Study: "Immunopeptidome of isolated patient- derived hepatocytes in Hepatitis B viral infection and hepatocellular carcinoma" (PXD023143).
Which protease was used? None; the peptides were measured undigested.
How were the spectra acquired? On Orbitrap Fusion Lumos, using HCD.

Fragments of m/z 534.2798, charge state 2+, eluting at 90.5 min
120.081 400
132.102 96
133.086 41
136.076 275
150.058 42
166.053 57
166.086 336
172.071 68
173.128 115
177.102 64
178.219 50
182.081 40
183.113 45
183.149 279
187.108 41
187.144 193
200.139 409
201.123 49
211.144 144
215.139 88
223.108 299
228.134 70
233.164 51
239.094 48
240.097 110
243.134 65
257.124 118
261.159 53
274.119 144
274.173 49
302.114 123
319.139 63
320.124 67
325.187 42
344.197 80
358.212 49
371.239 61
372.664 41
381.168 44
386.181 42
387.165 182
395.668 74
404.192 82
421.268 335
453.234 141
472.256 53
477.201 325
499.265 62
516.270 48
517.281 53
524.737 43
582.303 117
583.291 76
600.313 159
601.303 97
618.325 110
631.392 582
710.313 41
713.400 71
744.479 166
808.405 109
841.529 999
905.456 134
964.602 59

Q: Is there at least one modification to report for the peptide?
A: No modification to report.

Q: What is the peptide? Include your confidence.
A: QQFLTINGF
Conf.: 99%

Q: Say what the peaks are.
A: 120.081 [Imm-F], 166.086 [y1], 223.108 [y2], 240.097 [b2-NH3], 257.124 [b2], 319.139 [y3-H2O], 320.124 [y3-NH3], 386.181 [b3-H2O], 387.165 [b3-NH3], 404.192 [b3], 499.265 [b4-H2O], 517.281 [b4], 600.313 [b5-H2O], 601.303 [b5-NH3], 618.325 [b5], 713.400 [b6-H2O]